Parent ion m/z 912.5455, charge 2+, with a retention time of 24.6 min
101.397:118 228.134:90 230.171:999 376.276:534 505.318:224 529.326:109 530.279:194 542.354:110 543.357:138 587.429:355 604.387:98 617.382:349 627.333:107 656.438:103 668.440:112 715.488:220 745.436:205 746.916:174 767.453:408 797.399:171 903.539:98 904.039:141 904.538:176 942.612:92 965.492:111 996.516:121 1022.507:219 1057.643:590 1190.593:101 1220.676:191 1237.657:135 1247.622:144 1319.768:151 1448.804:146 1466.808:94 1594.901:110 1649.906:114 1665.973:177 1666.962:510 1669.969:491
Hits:
- [TMT6plex]-K[TMT6plex]QINDYVEK[TMT6plex] - 99%
Modifications: a TMT 6/10/11-plex tag on the N-terminus, a TMT 6/10/11-plex tag on K1 and a TMT 6/10/11-plex tag on K9
Precursor mass error: +0.2 ppm
Share of listed intensity explained: 53%
Bond coverage: 8 of 8
From protein: Alpha-1-antitrypsin (SERPINA1, P01009)
Order not shown by the fragments: none
Ion assignments:
- 230.171: tag ion
- 376.276: y1+
- 505.318: y2+
- 529.326: b5++
- 587.429: b1+
- 604.387: y3+
- 715.488: b2+
- 767.453: y4+
- 903.539: p-H2O++
- 904.039: p-NH3++
- 904.538: p-NH3++ 13C
- 942.612: b4+
- 996.516: y6+
- 1057.643: b5+
- 1237.657: y8+
- 1319.768: b7+
- 1448.804: b8+

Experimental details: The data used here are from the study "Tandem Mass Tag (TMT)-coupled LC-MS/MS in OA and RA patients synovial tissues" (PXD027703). Sample species: Homo sapiens. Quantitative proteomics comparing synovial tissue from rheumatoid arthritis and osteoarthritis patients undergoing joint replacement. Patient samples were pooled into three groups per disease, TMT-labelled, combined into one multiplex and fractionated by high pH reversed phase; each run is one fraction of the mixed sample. Cleavage enzyme: trypsin. The peptide ions were fragmented by HCD; the mass spectrometer was Q Exactive.